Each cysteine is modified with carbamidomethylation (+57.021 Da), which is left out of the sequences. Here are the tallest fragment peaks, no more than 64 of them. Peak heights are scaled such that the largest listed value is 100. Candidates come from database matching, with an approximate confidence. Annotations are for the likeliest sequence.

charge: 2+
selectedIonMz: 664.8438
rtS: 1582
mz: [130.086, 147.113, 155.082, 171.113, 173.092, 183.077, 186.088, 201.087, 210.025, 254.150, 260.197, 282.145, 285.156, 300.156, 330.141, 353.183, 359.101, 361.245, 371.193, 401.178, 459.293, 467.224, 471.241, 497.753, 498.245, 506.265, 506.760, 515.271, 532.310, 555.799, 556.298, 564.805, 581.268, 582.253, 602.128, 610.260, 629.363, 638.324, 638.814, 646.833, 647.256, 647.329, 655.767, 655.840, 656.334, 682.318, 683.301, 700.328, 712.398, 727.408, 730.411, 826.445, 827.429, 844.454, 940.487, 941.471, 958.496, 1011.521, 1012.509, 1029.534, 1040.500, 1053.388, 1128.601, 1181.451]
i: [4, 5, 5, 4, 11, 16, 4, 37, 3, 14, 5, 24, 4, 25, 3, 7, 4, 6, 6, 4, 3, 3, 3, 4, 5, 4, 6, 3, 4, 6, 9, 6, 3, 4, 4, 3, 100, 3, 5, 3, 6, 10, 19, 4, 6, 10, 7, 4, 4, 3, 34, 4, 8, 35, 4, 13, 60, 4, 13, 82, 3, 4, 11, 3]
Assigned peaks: 629.36 [y6+]; 1029.53 [y10+]; 958.50 [y9+]; 201.09 [b2+]; 844.45 [y8+]; 730.41 [y7+]; 300.16 [b3+]; 282.15 [b3-H2O+]; 183.08 [b2-H2O+]; 1012.51 [y10-NH3+]; 941.47 [y9-NH3+]; 1128.60 [y11+]; 173.09 [a2+]; 682.32 [b7-H2O+]; 827.43 [y8-NH3+]; 353.18 [b4-H2O+]; 683.30 [b7-NH3+]; 371.19 [b4+]; 564.81 [y11++]; 555.80 [y11-H2O++]; 361.25 [y3+]; 506.76 [y10-NH3++]; 656.33 [prec-NH3++]; 260.20 [y2+]; 147.11 [y1+]; 155.08 [int(PG)]; 285.16 [int(VAN)]; 826.45 [y8-H2O+]; 506.27 [y10-H2O++]; 700.33 [b7+]; 532.31 [y5+]; 712.40 [y7-H2O+]; 582.25 [b6-NH3+]; 655.84 [prec-H2O++]; 171.11 [int(AV)]; 401.18 [int(ANNT)]; 940.49 [y9-H2O+]; 1011.52 [y10-H2O+]; 186.09 [int(AN)]; 130.09 [y1-NH3+]; 581.27 [b6-H2O+]; 467.22 [b5-H2O+]; 471.24 [y9-NH3++]; 515.27 [y10++]; 330.14 [int(NNT)]
Proposed sequence: EAVANNTPGNTLK
Est. probability: 0.99
Modified residues: none
Elemental formula: C55H93N17O21
Error: -0.1 ppm
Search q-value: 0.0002
From protein: Reductive dehalogenase (CVH13_01062, A0A2J1DWK1)
Residues: 101-113
Species: Dehalococcoides mccartyi
Order not fixed by the main ion series: E1-A2, G9-N10

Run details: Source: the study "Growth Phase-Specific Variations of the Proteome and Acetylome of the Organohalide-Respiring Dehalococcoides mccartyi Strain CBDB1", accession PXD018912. The sample derives from Dehalococcoides mccartyi CBDB1. Urea lysis with freeze/thaw and sonication, DTT/IAA, trypsin digestion, C18 desalting; acetyl-lysine peptides enriched with PTMScan antibody beads; nanoLC C18 100 min gradient, Orbitrap Fusion or Q Exactive HF, HCD data-dependent acquisition. Enzyme used for proteolysis: trypsin.